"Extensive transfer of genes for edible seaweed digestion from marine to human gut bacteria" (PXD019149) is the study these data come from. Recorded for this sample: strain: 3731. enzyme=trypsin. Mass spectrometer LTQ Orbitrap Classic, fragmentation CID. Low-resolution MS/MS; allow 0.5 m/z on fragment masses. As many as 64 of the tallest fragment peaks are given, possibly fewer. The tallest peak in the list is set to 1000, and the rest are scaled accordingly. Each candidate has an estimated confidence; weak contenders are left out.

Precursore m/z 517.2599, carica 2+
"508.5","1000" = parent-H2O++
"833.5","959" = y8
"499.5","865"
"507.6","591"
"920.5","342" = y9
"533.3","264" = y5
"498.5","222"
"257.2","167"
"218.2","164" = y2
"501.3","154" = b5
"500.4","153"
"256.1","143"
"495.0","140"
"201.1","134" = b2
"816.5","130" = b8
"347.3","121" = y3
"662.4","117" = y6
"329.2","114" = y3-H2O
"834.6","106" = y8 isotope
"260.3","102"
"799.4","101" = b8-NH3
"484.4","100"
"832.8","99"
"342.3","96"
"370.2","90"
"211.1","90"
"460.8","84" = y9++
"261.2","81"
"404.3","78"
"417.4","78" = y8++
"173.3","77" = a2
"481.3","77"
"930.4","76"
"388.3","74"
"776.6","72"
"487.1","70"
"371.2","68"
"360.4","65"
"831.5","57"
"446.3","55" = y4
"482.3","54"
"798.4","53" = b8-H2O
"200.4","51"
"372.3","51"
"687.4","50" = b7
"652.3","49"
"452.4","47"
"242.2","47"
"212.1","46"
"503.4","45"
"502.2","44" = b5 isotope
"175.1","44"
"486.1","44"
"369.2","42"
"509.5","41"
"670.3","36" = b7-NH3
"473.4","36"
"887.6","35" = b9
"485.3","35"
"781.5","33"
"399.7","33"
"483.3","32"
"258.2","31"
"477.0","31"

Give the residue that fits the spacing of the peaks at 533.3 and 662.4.
A residue mass of 129.0, that of glutamate (E), matches the observed gap of 129.1.

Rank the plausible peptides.
LSGNESVEAK [confident]

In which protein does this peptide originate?
PCMD domain-containing protein (KQP59_16795, A0AA46U918), residues 159 to 168; number of other genes with the same peptide: 3.

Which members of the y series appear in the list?
y2, y3, y4, y5, y6, y8 and y9.

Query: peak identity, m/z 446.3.
The peak at m/z 446.3 is the ion y4, which here means the last 4 residues (VEAK), charge 1+.